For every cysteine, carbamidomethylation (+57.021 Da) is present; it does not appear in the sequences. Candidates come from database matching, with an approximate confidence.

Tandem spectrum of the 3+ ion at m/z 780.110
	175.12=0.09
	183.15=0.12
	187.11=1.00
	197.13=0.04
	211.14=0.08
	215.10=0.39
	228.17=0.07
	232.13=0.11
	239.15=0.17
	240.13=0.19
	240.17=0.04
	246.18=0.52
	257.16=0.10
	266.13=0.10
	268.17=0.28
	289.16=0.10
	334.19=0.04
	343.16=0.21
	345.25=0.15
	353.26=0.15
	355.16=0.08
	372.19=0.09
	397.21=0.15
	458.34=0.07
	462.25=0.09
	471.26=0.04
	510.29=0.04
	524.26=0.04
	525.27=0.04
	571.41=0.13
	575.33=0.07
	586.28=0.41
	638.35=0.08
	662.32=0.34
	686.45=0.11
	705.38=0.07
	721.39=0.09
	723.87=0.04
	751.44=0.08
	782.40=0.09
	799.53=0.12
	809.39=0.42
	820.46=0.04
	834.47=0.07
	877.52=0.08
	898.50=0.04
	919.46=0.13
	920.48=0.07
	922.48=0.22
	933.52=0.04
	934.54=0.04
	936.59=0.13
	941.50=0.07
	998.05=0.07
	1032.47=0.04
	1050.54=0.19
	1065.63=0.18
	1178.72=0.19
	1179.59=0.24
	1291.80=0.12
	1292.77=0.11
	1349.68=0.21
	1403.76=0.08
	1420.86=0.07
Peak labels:
- y2, 246.18
- y3, 345.25
- y4, 458.34
- y5, 571.41
- y6, 686.45
- y7, 799.53
- y8, 936.59
- y9, 1065.63
- y10, 1178.72
- y11, 1291.80
- y16++, 934.54
- b2, 215.10
- b3, 343.16
- b4, 471.26
- b5, 586.28
- b7, 782.40
- b8, 919.46
- b9++, 524.26
- y2-H2O, 228.17
- a2, 187.11
- int. PV, 197.13
- int. QK, 257.16
- int. HQ, 266.13
- int. PVH, 334.19
- int. QKD, 372.19
- int. PVHQ, 462.25
- int. PVHQI, 575.33
Call: DVQKDPVHQIIEHIDLLVVK, confident
Calculated mass: 2337.3056 Da | Intensity explained: 51% | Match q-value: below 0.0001 | Stretches of unproven order: D1-V2, P6-V7, V19-K20

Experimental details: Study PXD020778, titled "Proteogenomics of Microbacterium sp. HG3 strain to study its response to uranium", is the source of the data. Species: Microbacterium sp. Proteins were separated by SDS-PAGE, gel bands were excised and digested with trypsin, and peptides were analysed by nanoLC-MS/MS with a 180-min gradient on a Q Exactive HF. Sample conditions: strain: HG3. The digesting enzyme was trypsin. Instrument = Q Exactive HF.